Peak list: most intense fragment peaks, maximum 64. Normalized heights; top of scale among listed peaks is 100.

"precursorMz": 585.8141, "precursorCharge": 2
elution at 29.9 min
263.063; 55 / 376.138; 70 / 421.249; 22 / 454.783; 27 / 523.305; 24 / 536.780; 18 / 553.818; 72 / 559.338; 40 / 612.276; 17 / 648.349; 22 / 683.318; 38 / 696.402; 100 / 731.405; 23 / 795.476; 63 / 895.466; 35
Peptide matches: {"M[Oxidation]DLVHALVEK": "high, 99%"}
Modifications: oxidation on M1
Molecular formula: C51H87N13O16S
Calculated mass: 1169.6114 Da
Precursor error: +1.9 ppm
Share of listed intensity explained: 51%
Cleavages seen: 6 of 9
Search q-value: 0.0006
Precursor neutral mass: 1169.614 Da
Annotated peaks:
m/z 454.78: y8^2
m/z 559.34: y5
m/z 612.28: b5
m/z 683.32: b6
m/z 696.40: y6
m/z 795.48: y7
m/z 895.47: b8

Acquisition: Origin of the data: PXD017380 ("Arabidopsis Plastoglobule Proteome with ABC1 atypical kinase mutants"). This sample is of Arabidopsis thaliana origin. Conditions of this sample: strain: Col-0; time: 2.5 weeks growth; medium: soil, 16 hour photoperiod. The sample was digested using trypsin. Mass spectrometer used: Q Exactive.